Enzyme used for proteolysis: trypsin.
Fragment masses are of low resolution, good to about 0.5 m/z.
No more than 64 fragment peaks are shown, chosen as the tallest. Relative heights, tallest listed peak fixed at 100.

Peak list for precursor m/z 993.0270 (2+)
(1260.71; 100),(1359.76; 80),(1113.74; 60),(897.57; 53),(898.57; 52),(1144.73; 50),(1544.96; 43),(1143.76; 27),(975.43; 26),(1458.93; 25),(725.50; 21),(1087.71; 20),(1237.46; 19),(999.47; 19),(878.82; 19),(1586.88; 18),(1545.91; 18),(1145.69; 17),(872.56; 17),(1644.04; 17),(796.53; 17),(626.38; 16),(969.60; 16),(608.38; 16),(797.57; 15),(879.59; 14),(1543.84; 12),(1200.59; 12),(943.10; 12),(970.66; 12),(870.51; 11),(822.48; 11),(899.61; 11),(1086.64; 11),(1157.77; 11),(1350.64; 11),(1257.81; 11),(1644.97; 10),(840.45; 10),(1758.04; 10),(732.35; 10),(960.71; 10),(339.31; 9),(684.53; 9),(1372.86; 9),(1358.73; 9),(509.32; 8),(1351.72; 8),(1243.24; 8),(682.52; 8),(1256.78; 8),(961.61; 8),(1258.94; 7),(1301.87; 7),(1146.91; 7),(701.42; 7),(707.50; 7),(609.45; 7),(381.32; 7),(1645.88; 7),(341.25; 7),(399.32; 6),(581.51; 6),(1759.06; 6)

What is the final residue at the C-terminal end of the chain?
It is lysine (K).

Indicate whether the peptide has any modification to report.
Yes, the peptide carries a heavy SILAC label on K18.

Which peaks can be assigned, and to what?
339.31 = y3; 381.32 = b4-H2O; 399.32 = b4; 509.32 = b5-H2O; 608.38 = b6-H2O; 626.38 = b6; 684.53 = y6; 707.50 = b7-H2O; 725.50 = b7; 872.56 = b8; 969.60 = b9-NH3; 970.66 = b9-NH3 iso1; 999.47 = y9; 1113.74 = y10; 1260.71 = y11; 1301.87 = b12; 1359.76 = y12; 1458.93 = y13; 1586.88 = y14

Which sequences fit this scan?
EGIVQVVFNPAFSEEALK[Label:13C(6)15N(2)]
Confidence: 99%

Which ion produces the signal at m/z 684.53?
The signal at m/z 684.53 is annotated y6: the last 6 residues (SEEALK), charge 1+.